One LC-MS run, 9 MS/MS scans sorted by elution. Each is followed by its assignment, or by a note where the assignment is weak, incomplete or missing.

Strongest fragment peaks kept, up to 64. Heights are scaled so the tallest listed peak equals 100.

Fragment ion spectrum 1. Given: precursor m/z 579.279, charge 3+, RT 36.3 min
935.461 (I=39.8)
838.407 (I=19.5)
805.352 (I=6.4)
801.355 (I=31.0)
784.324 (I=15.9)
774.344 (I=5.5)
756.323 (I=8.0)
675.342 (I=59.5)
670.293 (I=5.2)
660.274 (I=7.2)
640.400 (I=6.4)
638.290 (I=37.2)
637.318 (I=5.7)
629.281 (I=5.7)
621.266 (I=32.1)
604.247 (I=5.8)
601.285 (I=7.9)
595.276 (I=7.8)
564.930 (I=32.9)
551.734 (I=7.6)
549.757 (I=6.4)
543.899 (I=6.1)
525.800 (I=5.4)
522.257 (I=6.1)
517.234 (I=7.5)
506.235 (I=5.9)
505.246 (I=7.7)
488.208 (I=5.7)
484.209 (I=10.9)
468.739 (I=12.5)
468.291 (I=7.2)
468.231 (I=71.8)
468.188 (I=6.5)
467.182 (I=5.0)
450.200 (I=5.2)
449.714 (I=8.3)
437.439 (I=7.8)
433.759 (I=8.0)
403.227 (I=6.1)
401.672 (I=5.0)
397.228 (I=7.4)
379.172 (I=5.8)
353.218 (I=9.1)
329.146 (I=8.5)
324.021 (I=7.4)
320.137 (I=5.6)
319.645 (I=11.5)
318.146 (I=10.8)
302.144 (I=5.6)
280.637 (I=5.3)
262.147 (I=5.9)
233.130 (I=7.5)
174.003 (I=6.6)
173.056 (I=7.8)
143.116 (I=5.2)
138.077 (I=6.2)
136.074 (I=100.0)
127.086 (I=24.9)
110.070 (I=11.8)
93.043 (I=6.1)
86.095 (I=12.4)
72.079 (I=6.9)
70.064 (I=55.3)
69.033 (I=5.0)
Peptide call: HAEEK[Carbamyl]YPYGINESR
Match probability: 0.85
Runners-up: n/a
Intensity explained: 63%
Bond coverage: 7 of 13
Protein's organism: Haloferax mediterranei
Order not shown by the fragments: H1-E4, G9-I10, N11-E12, S13-R14
Assigned peaks: Imm-P 70.064; Imm-L/I 86.095; Imm-H 110.070; Imm-Y 136.074; y2 262.147; int PYG 318.146; b5²⁺ 319.645; b3-H2O 320.137; b7²⁺ 449.714; b4 467.182; y8²⁺ 468.231; y4-NH3 488.208; y4 505.246; y9²⁺ 549.757; y5-NH3 601.285; b5-NH3 621.266; b5 638.290; y6 675.342; b6-NH3 784.324; b6 801.355; y7 838.407; y8 935.461

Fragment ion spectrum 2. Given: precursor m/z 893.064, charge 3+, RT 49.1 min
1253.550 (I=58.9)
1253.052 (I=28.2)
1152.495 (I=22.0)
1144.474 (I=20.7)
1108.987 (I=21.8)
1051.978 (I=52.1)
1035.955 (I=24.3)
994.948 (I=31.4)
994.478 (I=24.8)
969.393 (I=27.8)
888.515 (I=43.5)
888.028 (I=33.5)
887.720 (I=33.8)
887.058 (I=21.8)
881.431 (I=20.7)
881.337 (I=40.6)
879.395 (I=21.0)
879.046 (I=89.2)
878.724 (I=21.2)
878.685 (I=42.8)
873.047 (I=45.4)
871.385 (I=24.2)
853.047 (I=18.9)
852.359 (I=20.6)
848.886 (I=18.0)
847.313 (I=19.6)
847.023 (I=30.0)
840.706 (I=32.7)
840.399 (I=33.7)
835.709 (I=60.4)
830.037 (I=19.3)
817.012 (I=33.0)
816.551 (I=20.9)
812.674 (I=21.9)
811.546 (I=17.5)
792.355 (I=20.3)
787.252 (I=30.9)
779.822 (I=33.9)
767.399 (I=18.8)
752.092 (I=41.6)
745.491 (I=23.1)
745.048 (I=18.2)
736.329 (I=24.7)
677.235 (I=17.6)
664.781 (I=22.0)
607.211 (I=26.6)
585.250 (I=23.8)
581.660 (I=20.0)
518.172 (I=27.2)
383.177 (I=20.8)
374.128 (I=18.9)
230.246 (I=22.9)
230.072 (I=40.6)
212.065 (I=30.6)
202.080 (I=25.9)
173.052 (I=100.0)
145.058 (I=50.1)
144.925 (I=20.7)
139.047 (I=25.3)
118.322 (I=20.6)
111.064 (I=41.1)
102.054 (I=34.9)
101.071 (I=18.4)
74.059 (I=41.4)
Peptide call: [Carbamyl]-EGGSSNDIDTWTAHHYTQESAATR
Match probability: 0.30
Runners-up: n/a
Assigned peaks: Imm-T 74.059; Imm-Q 101.071; Imm-E 102.054; a1 145.058; b1 173.052; a2 202.080; b2-H2O 212.065; b2 230.072; b4 374.128; y15-H2O²⁺ 871.385; prec-H2O³⁺ 887.058; y17²⁺ 994.478; y18²⁺ 1051.978; y19²⁺ 1108.987; y20²⁺ 1152.495; y23²⁺ 1253.052; y23²⁺ 13C 1253.550

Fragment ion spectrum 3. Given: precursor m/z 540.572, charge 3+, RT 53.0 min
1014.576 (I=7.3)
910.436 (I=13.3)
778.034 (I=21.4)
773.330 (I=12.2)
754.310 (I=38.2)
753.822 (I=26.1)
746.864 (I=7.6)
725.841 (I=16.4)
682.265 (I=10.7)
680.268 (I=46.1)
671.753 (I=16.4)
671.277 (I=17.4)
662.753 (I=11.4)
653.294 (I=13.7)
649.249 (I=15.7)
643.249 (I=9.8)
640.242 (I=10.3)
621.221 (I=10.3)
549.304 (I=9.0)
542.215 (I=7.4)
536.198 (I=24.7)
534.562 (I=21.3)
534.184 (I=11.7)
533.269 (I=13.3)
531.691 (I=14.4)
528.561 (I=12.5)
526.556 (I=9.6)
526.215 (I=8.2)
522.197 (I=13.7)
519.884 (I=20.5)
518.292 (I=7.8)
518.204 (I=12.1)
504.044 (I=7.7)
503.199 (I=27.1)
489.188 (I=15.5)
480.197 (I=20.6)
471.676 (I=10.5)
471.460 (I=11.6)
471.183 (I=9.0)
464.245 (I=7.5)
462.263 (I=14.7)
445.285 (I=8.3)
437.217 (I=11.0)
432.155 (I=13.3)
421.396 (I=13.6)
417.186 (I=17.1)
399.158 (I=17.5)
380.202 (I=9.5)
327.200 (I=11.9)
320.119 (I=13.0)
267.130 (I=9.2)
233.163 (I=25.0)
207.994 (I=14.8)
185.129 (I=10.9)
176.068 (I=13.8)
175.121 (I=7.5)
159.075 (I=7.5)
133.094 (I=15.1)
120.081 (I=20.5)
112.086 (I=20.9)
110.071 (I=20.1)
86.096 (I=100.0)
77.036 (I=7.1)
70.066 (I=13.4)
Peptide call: IFGDLDNEESTVSR and a potassium ion in place of a proton (+37.956 Da), position not fixed by the fragments
Match probability: 0.35
Runners-up: n/a
Assigned peaks: Imm-L/I 86.096; Imm-R-NH3 112.086; Imm-F 120.081; y1 175.121; a2 233.163; y4 462.263; y8-H2O²⁺ 471.183; y8-NH3²⁺ 471.676; y8²⁺ 480.197; prec-H2O³⁺ 534.562; y5 549.304; y11-NH3²⁺ 643.249; y12-H2O²⁺ 671.277; y12-NH3²⁺ 671.753; y12²⁺ 680.268; y13²⁺ 753.822

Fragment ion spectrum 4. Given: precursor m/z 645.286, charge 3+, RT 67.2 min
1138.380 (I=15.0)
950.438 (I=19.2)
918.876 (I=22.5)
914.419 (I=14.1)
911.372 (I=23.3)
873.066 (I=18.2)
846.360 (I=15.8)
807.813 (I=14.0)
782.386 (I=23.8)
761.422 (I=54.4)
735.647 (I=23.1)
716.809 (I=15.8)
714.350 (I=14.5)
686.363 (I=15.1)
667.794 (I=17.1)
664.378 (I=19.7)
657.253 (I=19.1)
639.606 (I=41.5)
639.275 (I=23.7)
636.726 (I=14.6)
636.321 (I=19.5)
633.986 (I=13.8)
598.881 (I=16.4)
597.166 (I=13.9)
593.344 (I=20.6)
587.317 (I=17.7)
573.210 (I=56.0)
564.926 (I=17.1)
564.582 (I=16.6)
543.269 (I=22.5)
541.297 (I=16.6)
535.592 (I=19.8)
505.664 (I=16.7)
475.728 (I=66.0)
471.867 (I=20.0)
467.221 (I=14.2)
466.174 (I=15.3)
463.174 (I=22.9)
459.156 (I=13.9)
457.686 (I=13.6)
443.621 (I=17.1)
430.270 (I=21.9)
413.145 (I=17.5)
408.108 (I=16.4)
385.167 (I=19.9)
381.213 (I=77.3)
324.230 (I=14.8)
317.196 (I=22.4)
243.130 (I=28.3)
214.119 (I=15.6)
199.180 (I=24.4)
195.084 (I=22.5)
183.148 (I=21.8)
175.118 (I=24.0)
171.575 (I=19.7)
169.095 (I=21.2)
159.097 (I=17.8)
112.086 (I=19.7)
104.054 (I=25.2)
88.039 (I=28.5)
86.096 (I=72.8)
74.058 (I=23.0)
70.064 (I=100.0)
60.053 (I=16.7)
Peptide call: LEEMPGEEGYPAYLAAR with a potassium ion in place of a proton (+37.956 Da) (unlocalised)
Match probability: 0.90
Runners-up: n/a
Protein's organism: Haloferax mediterranei
Assigned peaks: Imm-P 70.064; Imm-L/I 86.096; Imm-M 104.054; Imm-R-NH3 112.086; y3²⁺ 159.097; y1 175.118; b2 243.130; y3 317.196; y7²⁺ 381.213; y4 430.270; int PAYLAA 587.317; y5 593.344; y11²⁺ 639.275; prec-NH3³⁺ 639.606; y6 664.378; y12²⁺ 667.794; y7 761.422; y15²⁺ 846.360

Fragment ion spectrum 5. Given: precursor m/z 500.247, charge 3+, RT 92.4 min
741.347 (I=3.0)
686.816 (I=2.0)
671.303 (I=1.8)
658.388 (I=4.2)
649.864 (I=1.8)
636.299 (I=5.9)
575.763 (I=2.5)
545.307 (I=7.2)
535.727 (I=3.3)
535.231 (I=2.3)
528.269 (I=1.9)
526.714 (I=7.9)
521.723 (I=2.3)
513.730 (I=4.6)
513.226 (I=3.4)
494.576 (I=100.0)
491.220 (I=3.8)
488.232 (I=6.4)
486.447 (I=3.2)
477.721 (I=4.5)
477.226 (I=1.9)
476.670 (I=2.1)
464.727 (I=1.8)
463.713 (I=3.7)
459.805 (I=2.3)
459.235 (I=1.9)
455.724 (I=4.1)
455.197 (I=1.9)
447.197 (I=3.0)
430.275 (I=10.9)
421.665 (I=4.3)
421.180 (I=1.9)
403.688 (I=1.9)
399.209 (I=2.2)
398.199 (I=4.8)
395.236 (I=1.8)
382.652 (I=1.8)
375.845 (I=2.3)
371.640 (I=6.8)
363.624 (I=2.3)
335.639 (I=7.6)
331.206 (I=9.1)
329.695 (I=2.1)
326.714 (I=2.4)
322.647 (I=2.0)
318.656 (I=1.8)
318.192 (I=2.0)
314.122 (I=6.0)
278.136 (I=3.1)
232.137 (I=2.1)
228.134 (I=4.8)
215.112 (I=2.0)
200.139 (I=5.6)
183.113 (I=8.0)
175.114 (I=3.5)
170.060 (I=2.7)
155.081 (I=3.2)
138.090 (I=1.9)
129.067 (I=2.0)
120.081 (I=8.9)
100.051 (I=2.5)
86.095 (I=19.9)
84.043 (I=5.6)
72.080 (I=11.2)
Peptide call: QVFVDDVLDVVGR + a calcium ion in place of two protons (+37.947 Da) (site open)
Match probability: 0.90
Runners-up: n/a
Protein's organism: Haloferax mediterranei
Assigned peaks: Imm-V 72.080; Imm-Q-NH3 84.043; Imm-L/I 86.095; Imm-F 120.081; a2 200.139; y2-NH3 215.112; b2 228.134; y2 232.137; y6²⁺ 329.695; y3 331.206; y4 430.275; y8-NH3²⁺ 447.197; y8²⁺ 455.724; prec-NH3³⁺ 494.576; y9²⁺ 513.226; y5-NH3 528.269; y5 545.307; y11²⁺ 636.299; y6 658.388

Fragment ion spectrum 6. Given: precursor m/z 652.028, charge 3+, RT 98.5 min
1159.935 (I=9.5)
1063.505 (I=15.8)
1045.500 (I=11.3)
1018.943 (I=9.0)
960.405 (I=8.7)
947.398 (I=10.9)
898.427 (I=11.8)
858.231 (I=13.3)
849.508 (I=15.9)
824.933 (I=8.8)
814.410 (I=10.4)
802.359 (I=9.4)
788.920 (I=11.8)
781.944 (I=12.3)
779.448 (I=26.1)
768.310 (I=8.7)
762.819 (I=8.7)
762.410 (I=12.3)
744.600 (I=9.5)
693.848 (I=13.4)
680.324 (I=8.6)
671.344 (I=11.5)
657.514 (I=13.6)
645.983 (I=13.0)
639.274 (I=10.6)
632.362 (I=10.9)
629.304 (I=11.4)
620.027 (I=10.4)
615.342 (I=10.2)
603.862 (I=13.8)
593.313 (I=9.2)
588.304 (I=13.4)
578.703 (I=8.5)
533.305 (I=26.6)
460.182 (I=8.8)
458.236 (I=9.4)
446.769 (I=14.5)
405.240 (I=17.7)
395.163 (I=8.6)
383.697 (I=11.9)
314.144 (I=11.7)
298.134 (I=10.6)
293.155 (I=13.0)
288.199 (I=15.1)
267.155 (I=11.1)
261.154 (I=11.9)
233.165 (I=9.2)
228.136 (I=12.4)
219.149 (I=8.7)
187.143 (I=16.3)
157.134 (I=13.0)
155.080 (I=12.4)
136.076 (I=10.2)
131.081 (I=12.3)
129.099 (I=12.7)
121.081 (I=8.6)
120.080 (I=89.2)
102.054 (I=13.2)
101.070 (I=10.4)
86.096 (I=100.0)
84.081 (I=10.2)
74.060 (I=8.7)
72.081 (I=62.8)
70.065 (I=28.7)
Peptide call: IANQYPDLFIFVQSKK[Carbamyl]
Match probability: 0.30
Runners-up: IANQYPDLFIFVQSK[Carbamyl]K (0.10)
Localization is not certain.
Assigned peaks for the leading candidate: Imm-P 70.065; Imm-V 72.081; Imm-K-NH3 84.081; Imm-L/I 86.096; Imm-Q 101.070; Imm-F 120.080; Imm-Y 136.076; a2 157.134; int VQ 228.136; y4²⁺ 267.155; int ANQ 314.144; y3 405.240; y7²⁺ 446.769; y4 533.305; y5-NH3 615.342; y5 632.362; y6-NH3 762.410; y6 779.448; b7 802.359; b8-NH3 898.427; b9-NH3 1045.500

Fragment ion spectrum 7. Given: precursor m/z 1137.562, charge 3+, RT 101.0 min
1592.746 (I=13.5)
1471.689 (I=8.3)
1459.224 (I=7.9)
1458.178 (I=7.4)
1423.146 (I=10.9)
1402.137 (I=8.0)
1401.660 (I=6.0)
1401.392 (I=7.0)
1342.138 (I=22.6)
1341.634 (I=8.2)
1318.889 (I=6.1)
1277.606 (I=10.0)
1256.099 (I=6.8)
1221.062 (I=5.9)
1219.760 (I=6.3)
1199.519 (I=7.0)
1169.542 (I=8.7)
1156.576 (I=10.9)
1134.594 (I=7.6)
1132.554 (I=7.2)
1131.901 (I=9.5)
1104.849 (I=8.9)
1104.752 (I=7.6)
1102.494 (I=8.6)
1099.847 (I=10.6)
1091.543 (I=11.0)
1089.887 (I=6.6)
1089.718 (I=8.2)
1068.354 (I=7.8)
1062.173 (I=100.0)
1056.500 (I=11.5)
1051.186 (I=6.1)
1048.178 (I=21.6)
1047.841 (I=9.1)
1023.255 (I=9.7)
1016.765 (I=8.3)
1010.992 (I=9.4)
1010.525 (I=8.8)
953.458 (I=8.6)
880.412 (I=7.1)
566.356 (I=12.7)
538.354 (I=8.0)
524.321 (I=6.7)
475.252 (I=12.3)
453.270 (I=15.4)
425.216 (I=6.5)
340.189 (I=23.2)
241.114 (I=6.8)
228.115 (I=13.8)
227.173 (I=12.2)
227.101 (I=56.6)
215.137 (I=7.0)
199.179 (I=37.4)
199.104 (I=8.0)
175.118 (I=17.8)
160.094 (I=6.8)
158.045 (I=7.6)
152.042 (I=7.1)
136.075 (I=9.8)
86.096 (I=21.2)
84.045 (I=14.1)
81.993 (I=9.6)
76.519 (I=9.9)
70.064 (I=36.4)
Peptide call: LLPELYENQEYIEQK[Carbamyl]LEEQEREEIFR
Match probability: 0.30
Runners-up: n/a
Assigned peaks: Imm-P 70.064; Imm-E-H2O 84.045; Imm-L/I 86.096; Imm-Y 136.075; y1 175.118; a2 199.179; b2 227.173; b4 453.270; a5 538.354; b5 566.356; y13-NH3²⁺ 880.412; y14²⁺ 953.458; y24³⁺ 1062.173; y16²⁺ 1091.543; prec-NH3³⁺ 1131.901; y20²⁺ 1341.634; y20²⁺ 13C 1342.138; y21²⁺ 1423.146; y24²⁺ 1592.746

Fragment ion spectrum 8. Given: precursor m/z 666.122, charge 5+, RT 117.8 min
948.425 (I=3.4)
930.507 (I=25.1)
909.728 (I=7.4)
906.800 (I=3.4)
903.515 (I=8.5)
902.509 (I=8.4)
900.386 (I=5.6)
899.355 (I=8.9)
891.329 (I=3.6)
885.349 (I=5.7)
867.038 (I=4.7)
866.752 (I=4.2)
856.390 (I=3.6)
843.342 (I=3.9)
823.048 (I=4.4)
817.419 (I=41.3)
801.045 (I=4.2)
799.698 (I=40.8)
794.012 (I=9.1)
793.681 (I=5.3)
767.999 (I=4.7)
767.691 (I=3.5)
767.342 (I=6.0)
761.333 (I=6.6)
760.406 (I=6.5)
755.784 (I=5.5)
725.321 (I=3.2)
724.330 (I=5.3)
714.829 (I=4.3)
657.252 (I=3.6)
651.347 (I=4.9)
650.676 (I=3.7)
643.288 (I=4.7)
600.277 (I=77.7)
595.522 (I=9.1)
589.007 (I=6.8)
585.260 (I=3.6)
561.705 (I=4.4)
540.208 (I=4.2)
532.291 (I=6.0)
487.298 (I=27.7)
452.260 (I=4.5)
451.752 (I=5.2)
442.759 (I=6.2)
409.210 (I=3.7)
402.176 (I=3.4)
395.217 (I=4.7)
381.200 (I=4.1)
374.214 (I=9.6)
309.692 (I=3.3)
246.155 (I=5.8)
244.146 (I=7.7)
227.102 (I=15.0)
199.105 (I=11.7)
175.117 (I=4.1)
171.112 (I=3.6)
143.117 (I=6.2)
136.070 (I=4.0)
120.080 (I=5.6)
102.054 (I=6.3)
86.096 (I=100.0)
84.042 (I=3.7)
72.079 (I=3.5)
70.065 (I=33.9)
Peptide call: IRDFLDGLPEALEEYHDMITSNEILQAR plus a calcium ion in place of two protons (+37.947 Da), site not determined
Match probability: 0.40
Runners-up: n/a
Assigned peaks: Imm-P 70.065; Imm-L/I 86.096; Imm-E 102.054; Imm-F 120.080; int GL-CO 143.117; int GL 171.112; y1 175.117; int PE 227.102; y2 246.155; y3 374.214; b7²⁺ 409.210; y4 487.298; b4 532.291; y12²⁺ 714.829; y18³⁺ 724.330; b6 760.406; y19³⁺ 767.342; b20³⁺ 799.698; b7 817.419; y22³⁺ 856.390; a8 902.509; a8 13C 903.515; b23³⁺ 909.728; b8 930.507

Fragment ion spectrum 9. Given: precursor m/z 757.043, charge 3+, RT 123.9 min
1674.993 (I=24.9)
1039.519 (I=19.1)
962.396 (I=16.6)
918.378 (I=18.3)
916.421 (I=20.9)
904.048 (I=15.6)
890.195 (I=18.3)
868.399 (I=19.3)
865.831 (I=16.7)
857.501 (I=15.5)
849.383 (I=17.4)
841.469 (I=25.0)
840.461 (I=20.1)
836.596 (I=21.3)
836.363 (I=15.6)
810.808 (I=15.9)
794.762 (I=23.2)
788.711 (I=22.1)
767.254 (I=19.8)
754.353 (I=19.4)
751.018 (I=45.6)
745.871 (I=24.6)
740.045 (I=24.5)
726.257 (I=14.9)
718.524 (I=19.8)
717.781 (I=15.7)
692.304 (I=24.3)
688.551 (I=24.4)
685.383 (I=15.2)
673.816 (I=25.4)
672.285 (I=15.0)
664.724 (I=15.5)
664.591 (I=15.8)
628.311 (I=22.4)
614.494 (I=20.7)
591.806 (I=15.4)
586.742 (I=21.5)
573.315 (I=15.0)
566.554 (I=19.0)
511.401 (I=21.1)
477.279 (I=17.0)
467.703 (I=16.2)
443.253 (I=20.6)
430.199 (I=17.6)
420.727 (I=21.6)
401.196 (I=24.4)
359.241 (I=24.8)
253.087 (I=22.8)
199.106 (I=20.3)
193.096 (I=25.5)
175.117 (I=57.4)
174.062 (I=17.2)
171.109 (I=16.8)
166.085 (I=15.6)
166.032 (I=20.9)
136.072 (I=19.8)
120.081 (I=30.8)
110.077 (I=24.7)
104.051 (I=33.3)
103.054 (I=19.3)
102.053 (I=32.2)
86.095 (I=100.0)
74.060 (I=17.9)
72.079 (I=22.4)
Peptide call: DYHVLVILTDMTNYCEALR
Match probability: 0.75
Runners-up: n/a
Assigned peaks: Imm-V 72.079; Imm-T 74.060; Imm-L/I 86.095; Imm-M 104.051; y1 175.117; y3 359.241; b7²⁺ 420.727; int ILTD 443.253; b8²⁺ 477.279; b5 628.311; y6 754.353; b7 840.461; y7 868.399

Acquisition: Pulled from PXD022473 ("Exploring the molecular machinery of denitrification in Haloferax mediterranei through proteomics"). The sample under study is from Haloferax mediterranei ATCC 33500. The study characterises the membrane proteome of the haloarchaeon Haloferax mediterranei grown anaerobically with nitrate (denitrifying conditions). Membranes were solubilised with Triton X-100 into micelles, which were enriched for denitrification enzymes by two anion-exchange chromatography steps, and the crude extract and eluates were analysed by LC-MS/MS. Experimental condition: strain: R-4 (ATCC 33500); material: membrane fraction (detergent micelles); genotype: wild type; treatment: anaerobic with 50 mM nitrate (denitrifying); time: 6 days anaerobic incubation; medium: 20% salt water with 0.5% yeast extract; extract: Triton X-100 solubilised membrane proteins; method: reversed-phase peptide LC, positive ESI QTOF, Auto MS/MS. Enzymatic digestion was performed using trypsin. The fragmentation method was CID.